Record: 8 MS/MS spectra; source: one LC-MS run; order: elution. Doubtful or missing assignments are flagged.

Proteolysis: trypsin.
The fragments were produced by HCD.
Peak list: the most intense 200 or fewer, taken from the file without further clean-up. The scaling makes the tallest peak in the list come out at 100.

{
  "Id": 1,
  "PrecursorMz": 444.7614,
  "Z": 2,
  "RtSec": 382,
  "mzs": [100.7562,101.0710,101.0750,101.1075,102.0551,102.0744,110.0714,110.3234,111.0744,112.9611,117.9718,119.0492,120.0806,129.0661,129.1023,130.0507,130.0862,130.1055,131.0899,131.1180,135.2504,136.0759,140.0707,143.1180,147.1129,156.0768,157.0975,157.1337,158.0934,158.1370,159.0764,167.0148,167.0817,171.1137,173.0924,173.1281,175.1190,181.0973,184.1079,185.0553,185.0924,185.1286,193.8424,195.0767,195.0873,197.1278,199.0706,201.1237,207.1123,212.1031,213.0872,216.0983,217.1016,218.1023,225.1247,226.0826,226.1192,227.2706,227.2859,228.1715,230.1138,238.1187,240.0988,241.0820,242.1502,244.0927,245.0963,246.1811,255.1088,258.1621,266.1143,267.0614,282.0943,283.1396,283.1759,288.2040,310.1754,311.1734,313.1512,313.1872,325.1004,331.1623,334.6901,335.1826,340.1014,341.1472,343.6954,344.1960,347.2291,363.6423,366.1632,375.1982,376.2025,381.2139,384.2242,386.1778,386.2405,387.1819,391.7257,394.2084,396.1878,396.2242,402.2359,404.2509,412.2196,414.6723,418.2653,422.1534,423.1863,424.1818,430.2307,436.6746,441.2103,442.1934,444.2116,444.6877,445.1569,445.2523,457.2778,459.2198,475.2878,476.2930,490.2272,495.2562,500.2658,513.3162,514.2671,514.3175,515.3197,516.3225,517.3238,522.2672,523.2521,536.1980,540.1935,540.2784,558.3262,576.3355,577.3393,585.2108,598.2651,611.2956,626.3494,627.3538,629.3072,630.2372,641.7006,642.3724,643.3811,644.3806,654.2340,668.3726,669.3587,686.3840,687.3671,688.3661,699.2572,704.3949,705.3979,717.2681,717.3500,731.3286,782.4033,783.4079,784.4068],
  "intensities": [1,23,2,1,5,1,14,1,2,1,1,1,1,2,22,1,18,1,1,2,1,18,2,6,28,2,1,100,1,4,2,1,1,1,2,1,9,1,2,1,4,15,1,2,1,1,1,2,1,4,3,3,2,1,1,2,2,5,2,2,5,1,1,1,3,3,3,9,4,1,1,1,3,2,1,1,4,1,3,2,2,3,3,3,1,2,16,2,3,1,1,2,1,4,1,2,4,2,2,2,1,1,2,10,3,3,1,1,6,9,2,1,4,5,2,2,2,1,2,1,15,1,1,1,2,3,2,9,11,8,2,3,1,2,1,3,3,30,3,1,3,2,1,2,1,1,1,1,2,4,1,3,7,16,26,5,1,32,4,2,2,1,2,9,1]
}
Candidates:
  AIQTAGTVK - confident
Calculated monoisotopic mass: 887.5076 Da
Measured neutral mass: 887.508 Da
Termini: one end was not made by the enzyme
Fragment annotation: y1 147.11; y2 246.18; y3 347.23; y4 404.25; y5 475.29; y6 576.34; y7 704.39; b2 185.13; b3 313.19; y1-H2O 129.10; y1-NH3 130.09; y2-H2O 228.17; y4-H2O 386.24; y5-H2O 457.28; y6-H2O 558.33; y7-H2O 686.38; y7-NH3 687.37; y7-H2O^2+ 343.70; b4-H2O 396.22; a2 157.13; internal AG 129.07; internal GT 159.08; internal TA 173.09; internal TV-CO 173.13; internal TV 201.12; internal QT-H2O 212.10; internal QT 230.11; internal IQ 242.15; internal TAGT 331.16; immonium Q 101.07; immonium K 101.11; y1-H2O M+1 130.11; y1-NH3 M+1 131.09; a2 M+1 158.14; y7-H2O^2+ M+1 344.20; y5 M+1 476.29; y6 M+1 577.34; y7-NH3 M+1 688.37; y7 M+1 705.40

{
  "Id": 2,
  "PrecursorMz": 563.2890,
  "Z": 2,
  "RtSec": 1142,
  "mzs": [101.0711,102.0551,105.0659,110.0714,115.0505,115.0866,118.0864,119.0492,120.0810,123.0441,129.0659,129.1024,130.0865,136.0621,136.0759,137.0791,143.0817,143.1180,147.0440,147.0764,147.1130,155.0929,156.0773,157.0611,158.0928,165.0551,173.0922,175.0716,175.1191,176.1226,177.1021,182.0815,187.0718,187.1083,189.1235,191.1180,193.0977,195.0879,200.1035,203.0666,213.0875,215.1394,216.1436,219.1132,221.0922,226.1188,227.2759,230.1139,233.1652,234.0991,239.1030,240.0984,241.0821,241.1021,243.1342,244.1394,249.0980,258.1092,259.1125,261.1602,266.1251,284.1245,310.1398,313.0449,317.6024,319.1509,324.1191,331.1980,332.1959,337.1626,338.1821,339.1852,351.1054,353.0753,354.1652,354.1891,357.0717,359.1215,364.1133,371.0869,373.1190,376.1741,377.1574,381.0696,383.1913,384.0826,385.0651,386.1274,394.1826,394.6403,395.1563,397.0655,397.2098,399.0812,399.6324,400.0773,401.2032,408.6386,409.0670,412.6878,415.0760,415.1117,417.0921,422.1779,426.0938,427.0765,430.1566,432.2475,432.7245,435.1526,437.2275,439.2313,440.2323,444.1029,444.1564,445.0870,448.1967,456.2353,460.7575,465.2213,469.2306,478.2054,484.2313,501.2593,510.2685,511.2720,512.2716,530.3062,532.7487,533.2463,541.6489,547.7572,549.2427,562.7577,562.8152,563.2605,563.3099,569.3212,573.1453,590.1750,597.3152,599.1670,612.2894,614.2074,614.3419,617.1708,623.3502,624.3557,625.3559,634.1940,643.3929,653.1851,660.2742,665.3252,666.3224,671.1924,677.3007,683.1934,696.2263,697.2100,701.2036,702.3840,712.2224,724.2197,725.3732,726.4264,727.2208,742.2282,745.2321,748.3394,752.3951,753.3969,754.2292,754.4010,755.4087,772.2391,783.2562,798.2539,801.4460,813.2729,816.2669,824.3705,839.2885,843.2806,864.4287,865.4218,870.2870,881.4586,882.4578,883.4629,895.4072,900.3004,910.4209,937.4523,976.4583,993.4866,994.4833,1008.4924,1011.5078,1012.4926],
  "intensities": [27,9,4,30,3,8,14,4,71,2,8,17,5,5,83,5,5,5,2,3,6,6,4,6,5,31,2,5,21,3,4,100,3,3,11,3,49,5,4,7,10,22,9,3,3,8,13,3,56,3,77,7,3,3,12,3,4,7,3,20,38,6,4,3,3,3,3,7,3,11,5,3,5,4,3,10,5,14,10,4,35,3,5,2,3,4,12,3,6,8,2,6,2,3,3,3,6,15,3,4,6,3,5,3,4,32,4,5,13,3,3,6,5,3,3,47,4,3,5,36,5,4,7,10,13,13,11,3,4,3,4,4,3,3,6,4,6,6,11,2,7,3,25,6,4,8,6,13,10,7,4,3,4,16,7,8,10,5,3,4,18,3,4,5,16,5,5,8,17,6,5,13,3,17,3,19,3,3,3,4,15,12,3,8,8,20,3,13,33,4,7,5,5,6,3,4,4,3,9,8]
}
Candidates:
  IFAQHQPDAV - leaning
Measured neutral mass: 1124.563 Da
Fragment annotation: y1 118.09; y2 189.12; y4 401.20; y8 865.42; y9 1012.49; b2 261.16; b3 332.20; b5 597.32; b6 725.37; b8 937.45; b8^2+ 469.23; b9 1008.49; y4-H2O 383.19; b6-H2O^2+ 354.19; a2 233.17; a5 569.32; immonium Q 101.07; immonium H 110.07; immonium F 120.08

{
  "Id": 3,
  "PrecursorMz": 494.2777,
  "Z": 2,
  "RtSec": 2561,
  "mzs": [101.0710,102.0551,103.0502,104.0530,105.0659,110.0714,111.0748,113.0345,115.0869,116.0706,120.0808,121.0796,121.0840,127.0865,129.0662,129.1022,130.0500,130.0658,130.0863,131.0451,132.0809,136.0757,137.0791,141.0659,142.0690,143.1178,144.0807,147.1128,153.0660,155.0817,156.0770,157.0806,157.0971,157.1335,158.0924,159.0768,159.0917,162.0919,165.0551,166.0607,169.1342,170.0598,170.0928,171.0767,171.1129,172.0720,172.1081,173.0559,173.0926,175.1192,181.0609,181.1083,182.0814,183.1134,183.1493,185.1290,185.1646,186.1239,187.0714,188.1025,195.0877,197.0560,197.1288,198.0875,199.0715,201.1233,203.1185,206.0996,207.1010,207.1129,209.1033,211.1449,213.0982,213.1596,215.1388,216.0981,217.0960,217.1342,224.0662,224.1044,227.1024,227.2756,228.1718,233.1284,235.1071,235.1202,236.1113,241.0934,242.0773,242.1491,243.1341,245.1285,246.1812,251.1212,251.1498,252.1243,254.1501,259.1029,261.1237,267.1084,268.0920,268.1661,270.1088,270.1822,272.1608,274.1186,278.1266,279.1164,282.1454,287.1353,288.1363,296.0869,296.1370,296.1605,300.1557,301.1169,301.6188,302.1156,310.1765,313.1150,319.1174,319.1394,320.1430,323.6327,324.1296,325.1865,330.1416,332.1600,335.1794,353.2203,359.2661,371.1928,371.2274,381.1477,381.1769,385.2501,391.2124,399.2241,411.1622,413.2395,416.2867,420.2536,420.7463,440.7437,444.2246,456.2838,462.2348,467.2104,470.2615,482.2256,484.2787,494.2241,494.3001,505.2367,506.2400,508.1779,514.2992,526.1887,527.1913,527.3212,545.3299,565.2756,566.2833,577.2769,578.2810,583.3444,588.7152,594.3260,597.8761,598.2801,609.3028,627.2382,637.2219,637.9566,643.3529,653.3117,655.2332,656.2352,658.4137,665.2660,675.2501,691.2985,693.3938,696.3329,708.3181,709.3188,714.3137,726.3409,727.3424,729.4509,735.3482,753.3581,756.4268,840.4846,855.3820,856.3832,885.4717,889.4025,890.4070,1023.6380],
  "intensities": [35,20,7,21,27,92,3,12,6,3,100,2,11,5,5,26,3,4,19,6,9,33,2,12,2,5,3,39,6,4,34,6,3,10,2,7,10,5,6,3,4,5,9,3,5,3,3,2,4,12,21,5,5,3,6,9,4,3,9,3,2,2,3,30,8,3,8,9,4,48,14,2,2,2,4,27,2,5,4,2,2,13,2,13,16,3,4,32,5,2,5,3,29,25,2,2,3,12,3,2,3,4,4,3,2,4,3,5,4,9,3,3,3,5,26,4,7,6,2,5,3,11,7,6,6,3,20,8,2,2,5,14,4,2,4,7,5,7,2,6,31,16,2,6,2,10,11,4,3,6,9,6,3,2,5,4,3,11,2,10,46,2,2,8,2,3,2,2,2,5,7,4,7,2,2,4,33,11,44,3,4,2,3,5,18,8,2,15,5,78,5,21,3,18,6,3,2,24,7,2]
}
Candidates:
  (+43.01)-SQAIEGLVK - fairly confident
Calculated monoisotopic mass: 986.5397 Da
Measured neutral mass: 986.541 Da
Fragment annotation: y1 147.11; y2 246.18; y3 359.27; y4 416.29; y5 545.33; y6 658.41; y7 729.45; b1 131.05; b2 259.10; b3 330.14; y1-H2O 129.10; y1-NH3 130.09; y2-H2O 228.17; y5-H2O 527.32; y8-NH3 840.48; y8-H2O^2+ 420.25; y8-NH3^2+ 420.75; b2-H2O 241.09; b2-NH3 242.08; b3-NH3 313.12; a1 103.05; internal GLV 270.18; internal IEG-H2O 282.15; internal IEG 300.16; internal AIEG 371.19; internal EGLV 399.22; internal IEGL 413.24; immonium Q 101.07; immonium E 102.06

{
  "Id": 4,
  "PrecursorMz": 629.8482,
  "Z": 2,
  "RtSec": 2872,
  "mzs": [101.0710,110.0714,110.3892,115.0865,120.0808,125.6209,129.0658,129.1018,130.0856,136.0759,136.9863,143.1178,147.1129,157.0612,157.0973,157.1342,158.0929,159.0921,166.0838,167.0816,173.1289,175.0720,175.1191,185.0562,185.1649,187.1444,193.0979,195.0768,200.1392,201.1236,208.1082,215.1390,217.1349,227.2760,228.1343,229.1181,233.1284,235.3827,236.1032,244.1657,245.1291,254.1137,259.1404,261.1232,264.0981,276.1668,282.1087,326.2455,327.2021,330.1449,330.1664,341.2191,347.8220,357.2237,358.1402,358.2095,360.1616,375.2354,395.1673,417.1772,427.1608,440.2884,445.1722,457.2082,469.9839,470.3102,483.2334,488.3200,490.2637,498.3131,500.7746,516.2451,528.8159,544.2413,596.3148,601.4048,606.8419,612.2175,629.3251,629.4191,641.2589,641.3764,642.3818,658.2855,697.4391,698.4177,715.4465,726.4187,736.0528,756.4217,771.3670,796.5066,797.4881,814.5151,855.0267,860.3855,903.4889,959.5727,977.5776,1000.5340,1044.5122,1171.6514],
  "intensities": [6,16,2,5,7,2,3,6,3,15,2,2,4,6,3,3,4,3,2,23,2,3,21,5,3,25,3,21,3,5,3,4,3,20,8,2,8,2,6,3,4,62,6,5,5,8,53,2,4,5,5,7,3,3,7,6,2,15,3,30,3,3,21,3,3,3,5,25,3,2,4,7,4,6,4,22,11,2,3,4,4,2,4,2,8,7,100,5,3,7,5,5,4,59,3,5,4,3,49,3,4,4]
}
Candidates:
  D(-18.01)SPYVNLIVTR - tentative
  DS(-18.01)PYVNLIVTR - doubtful
The doubt is over which residue is modified.
Measured neutral mass: 1257.682 Da
Fragment annotation for the leading candidate: y1 175.12; y2 276.17; y3 375.24; y4 488.32; y5 601.40; y6 715.45; y7 814.52; y8 977.58; b2 185.06; b3 282.11; b4 445.17; b5 544.24; b6 658.29; b7 771.37; y1-NH3 158.09; y2-NH3 259.14; y3-H2O 357.22; y3-NH3 358.21; y4-H2O 470.31; y6-H2O 697.44; y6-NH3 698.42; y7-H2O 796.51; y7-NH3 797.49; y8-H2O 959.57; y9-H2O^2+ 528.82; b3-H2O 264.10; b4-H2O 427.16; b6-NH3 641.26; a2 157.06; a3 254.11; a4 417.18; a5 516.25; internal VT-CO 173.13; internal NL-CO 200.14; internal VT 201.12; internal NL 228.13; internal PY-CO 233.13; internal PY 261.12; internal LIV 326.25; internal VNL 327.20; internal NLI 341.22; internal VNLI 440.29; internal YVNL 490.26; immonium Y 136.08

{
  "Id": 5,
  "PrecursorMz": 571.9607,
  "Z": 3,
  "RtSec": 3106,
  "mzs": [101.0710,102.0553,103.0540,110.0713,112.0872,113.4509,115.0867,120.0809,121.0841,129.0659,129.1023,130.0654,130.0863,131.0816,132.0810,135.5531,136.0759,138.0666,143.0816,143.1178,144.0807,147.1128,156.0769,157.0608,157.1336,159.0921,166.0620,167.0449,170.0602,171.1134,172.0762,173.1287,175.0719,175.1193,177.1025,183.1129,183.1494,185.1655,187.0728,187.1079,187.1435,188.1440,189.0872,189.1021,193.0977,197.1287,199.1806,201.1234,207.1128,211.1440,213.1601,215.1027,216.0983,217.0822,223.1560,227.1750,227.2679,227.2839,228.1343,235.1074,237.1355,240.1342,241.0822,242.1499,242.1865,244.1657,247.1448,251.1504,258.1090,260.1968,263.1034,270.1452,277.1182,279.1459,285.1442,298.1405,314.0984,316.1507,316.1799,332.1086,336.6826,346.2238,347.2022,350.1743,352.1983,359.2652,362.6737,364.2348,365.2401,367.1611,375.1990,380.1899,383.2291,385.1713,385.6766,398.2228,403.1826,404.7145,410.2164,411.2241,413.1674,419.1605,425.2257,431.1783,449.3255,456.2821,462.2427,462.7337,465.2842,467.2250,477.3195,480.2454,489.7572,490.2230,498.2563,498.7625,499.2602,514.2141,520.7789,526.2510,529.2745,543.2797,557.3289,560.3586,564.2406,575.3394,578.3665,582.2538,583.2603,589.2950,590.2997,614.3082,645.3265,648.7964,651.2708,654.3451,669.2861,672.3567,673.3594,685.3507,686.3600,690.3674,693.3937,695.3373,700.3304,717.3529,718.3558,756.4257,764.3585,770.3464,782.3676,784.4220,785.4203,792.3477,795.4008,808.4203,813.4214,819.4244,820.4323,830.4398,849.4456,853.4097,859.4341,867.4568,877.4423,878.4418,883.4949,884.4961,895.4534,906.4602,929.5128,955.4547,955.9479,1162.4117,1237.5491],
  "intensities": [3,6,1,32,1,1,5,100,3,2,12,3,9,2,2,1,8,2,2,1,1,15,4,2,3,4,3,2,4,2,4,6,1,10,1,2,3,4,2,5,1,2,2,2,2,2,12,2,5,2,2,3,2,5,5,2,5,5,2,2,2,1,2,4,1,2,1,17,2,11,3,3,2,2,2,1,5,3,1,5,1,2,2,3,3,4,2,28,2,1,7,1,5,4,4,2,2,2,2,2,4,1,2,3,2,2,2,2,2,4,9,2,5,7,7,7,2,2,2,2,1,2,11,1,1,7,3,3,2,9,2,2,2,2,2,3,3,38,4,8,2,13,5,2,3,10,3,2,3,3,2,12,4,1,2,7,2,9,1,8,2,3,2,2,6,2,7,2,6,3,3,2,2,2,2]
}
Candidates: no reliable match
Measured neutral mass: 1712.860 Da

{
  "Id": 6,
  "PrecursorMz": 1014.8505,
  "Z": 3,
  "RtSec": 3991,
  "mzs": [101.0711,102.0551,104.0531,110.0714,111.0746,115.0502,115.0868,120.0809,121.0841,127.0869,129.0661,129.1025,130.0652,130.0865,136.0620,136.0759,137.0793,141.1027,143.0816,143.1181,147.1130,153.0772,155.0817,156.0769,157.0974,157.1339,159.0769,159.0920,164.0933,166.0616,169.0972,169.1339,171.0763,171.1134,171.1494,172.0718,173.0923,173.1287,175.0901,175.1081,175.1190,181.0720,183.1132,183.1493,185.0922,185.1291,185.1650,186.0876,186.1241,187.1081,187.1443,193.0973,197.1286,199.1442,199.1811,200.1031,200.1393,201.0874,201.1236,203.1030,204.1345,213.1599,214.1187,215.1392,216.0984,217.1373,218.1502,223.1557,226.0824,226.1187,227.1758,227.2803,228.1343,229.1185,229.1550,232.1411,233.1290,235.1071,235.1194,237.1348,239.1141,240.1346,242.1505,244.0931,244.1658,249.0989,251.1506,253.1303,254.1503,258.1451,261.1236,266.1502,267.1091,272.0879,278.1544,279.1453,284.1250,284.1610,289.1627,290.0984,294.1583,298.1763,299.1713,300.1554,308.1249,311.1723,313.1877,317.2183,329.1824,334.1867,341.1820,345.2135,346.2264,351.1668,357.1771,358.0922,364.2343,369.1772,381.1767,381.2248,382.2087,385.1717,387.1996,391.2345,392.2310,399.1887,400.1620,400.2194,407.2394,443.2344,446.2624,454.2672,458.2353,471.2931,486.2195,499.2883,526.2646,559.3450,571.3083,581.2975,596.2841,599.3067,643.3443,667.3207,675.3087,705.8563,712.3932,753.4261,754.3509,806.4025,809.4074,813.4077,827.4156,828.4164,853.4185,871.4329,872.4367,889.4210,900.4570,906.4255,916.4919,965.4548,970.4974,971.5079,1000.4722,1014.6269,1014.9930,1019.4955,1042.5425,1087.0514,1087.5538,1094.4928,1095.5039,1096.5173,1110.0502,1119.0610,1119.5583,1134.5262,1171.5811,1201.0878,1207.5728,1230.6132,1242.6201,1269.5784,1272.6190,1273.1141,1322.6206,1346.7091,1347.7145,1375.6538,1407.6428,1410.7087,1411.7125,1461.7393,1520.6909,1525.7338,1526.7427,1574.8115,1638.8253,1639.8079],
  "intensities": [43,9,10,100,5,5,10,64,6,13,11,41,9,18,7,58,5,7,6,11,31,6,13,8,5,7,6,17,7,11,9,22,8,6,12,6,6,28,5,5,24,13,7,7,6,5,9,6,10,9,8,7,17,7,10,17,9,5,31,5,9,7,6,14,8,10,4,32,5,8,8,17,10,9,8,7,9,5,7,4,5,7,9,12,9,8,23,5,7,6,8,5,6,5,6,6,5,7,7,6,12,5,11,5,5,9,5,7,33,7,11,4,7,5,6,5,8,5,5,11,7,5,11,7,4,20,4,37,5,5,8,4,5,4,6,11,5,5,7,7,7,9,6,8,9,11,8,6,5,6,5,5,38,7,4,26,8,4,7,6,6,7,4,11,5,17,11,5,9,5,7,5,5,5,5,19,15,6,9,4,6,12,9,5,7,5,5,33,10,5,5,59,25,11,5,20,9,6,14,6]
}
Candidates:
  SLQAVSGYPVSDSLLDPAAEAAM(+15.99)GHIELGK - fairly confident
Calculated monoisotopic mass: 3041.5016 Da
Measured neutral mass: 3041.530 Da
Termini: one end was not made by the enzyme
Fragment annotation: y1 147.11; y2 204.13; y3 317.22; y4 446.26; y5 559.35; y7 753.43; y8 900.46; y9 971.51; y10 1042.54; y11 1171.58; y12 1242.62; y14 1410.71; y14^2+ 705.86; y15 1525.73; y16 1638.83; y22^2+ 1119.06; y25^2+ 1272.62; b2 201.12; b3 329.18; b4 400.22; b5 499.29; b7 643.34; b8 806.40; y1-H2O 129.10; y1-NH3 130.09; y2-H2O 186.12; y2-NH3 187.11; y14-CH4SO 1346.71; y15-CH4SO 1461.74; y16-CH4SO 1574.81; y22-H2O^2+ 1110.05; b2-H2O 183.11; b3-H2O 311.17; b4-H2O 382.21; a2 173.13; a5 471.29; internal PAA 240.13; internal AVS 258.15; internal PVS-H2O 266.15; internal SDS-H2O 272.09; internal DPA 284.13; internal PVS 284.16; internal SDS 290.10; internal QAV 299.17; internal ELG 300.16; internal SGY 308.12; internal LQA 313.19; internal PAAE 369.18; internal PVSD 399.19; internal PVSDS 486.22; internal PVSDSL 599.31; immonium Q 101.07; immonium E 102.06; immonium M 104.05; immonium H 110.07; immonium Y 136.08; immonium H M+1 111.07; immonium Y M+1 137.08; y22^2+ M+1 1119.56; y25^2+ M+1 1273.11; y14-CH4SO M+1 1347.71; y14 M+1 1411.71; y15 M+1 1526.74

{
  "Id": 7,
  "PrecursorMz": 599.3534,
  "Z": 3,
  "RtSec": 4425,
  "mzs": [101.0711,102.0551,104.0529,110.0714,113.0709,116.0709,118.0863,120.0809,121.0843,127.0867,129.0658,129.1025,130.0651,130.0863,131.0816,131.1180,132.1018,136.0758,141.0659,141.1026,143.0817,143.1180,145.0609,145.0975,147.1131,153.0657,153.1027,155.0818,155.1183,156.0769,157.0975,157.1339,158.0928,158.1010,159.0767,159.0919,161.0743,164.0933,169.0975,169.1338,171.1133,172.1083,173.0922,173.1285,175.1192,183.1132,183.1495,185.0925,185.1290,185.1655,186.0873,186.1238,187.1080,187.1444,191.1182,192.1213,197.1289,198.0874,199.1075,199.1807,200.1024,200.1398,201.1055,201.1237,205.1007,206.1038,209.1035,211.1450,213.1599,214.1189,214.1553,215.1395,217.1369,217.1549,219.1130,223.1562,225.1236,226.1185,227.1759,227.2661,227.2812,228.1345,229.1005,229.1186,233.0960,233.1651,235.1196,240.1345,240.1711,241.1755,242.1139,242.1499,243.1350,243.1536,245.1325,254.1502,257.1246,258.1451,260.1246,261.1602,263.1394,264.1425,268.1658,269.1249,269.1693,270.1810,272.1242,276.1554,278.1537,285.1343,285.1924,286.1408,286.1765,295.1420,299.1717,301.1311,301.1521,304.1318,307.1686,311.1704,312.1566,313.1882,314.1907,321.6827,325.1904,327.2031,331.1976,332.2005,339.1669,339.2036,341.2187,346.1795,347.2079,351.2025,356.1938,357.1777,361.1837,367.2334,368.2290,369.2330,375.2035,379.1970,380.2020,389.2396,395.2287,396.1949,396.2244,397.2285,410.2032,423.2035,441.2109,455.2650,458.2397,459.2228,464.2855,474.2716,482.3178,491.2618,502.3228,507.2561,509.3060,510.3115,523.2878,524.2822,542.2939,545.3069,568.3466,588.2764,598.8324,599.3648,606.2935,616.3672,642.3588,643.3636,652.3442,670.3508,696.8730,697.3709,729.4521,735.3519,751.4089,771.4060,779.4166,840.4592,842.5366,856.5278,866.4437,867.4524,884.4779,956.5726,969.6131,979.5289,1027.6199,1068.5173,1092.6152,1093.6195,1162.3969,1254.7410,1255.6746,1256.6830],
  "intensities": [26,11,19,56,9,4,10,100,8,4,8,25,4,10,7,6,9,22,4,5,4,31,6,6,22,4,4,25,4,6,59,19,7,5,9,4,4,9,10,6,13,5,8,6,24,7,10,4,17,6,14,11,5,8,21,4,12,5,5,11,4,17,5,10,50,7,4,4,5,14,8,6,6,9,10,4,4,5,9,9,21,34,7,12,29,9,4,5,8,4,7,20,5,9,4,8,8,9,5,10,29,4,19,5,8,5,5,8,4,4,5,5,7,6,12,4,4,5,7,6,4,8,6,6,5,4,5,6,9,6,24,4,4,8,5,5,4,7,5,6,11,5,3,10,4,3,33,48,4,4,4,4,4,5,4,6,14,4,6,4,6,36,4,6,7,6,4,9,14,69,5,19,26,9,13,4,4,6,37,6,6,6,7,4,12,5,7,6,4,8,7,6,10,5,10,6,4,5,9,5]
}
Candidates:
  LATAGQAGVANLLNLIEK - fairly confident
Calculated monoisotopic mass: 1795.0203 Da
Measured neutral mass: 1795.038 Da
Termini: one end was not made by the enzyme
Fragment annotation: y1 147.11; y2 276.16; y3 389.24; y4 502.32; y5 616.37; y6 729.45; y7 842.54; y8 956.57; y9 1027.62; y12 1254.74; b2 185.13; b3 286.18; b6 542.29; b8 670.35; b10 840.46; y1-H2O 129.10; y1-NH3 130.09; y2-H2O 258.15; b3-H2O 268.17; b4-H2O 339.20; b5-H2O 396.22; b6-H2O 524.28; b8-H2O 652.34; b9-H2O 751.41; a2 157.13; a8 642.36; immonium Q 101.07; immonium E 102.06; b3-H2O M+1 269.17; a8 M+1 643.36

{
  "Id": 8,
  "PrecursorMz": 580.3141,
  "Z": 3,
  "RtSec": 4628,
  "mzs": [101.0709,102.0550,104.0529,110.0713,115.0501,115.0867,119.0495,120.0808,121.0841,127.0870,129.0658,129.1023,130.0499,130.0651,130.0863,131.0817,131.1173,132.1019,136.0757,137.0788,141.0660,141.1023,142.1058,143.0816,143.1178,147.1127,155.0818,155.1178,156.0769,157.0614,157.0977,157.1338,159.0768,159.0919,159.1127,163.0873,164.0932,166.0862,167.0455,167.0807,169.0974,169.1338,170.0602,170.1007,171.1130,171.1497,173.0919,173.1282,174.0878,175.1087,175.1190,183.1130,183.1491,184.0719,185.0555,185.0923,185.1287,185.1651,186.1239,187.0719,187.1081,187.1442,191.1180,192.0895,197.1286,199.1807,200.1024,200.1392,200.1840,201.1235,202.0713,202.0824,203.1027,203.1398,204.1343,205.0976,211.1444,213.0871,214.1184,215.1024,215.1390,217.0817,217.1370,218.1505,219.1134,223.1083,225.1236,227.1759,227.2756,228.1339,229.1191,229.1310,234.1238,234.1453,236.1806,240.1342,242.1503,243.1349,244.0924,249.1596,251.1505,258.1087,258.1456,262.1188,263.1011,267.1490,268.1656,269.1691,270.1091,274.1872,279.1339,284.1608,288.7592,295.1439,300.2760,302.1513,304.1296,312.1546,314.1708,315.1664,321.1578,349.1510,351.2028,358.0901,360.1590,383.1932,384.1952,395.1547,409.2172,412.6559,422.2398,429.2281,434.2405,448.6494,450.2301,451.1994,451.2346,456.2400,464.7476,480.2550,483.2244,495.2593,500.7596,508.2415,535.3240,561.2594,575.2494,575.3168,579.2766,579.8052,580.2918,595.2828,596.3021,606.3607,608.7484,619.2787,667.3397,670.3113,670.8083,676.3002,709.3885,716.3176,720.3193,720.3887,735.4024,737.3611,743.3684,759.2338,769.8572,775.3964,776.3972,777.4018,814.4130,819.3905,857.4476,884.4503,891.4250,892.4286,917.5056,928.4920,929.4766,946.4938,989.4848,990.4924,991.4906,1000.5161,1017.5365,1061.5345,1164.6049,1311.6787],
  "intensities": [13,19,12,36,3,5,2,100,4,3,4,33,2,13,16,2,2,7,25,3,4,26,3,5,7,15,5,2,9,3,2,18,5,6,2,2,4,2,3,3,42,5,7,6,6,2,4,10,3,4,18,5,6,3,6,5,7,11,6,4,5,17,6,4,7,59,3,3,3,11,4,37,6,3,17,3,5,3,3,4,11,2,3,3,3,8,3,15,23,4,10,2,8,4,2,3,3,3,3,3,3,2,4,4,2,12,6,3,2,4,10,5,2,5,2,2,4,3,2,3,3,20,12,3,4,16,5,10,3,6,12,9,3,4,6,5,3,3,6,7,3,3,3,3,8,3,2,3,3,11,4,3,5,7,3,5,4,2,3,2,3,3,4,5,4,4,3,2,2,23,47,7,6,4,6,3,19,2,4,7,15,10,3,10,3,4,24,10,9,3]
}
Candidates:
  LLSNFFAQT(-18.01)EALAFGK - tentative
  LLSNFFAQTE(-18.01)ALAFGK - doubtful
The doubt is over which residue is modified.
Measured neutral mass: 1737.920 Da
Fragment annotation for the leading candidate: y1 147.11; y2 204.13; y3 351.20; y4 422.24; y5 535.32; y5^2+ 268.17; y6 606.36; y7 735.40; y9 946.49; y10 1017.54; y11 1164.60; y12 1311.68; b2 227.18; b5 575.32; y1-H2O 129.10; y1-NH3 130.09; y2-H2O 186.12; y2-NH3 187.11; y9-H2O 928.49; y9-NH3 929.48; y9-H2O^2+ 464.75; y10-NH3 1000.52; y10-NH3^2+ 500.76; b7-NH3 776.40; a2 199.18; internal EAL 314.17; internal LSN 315.17; internal SNF 349.15; immonium Q 101.07; immonium E 102.06; immonium F 120.08; immonium F M+1 121.08; a2 M+1 200.18; b7-NH3 M+1 777.40